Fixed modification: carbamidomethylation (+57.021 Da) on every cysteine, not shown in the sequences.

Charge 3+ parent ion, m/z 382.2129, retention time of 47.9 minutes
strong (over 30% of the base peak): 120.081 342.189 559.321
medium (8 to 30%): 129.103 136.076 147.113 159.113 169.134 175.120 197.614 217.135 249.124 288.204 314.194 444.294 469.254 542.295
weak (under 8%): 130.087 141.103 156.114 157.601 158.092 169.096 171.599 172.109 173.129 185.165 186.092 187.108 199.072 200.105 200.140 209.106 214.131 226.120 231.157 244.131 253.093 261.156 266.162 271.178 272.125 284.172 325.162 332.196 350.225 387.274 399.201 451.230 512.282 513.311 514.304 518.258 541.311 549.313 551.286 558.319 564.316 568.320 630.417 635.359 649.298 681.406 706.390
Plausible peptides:
  RGQPFN[Deamidated]GVIR [99%]
Formula: C50H81N17O14
Bond coverage: 8 of 9
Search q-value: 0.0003
Protein's organism: Bombyx mori
Fragment assignments: {"y1+": 175.120, "y2+": 288.204, "y3+": 387.274, "y4+": 444.294, "y5+": 559.321, "y6+": 706.390, "b2+": 214.131, "b3+": 342.189, "b3++": 171.599, "y1-NH3+": 158.092, "y2-NH3+": 271.178, "y5-NH3+": 542.295, "b3-NH3+": 325.162, "a3+": 314.194, "int(QP)": 226.120, "int(N[Deamidated]GV)": 272.125, "imm(F)": 120.081}

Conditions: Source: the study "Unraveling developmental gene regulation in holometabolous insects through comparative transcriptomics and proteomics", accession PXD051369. Organism: Bombyx mori. Recorded for this sample: material: whole animal; time: pupa, day 3 post-pupation; stage: pupa. Proteins were cut into peptides with trypsin. Mass spectrometer: Orbitrap Exploris 480. Fragmentation method: HCD.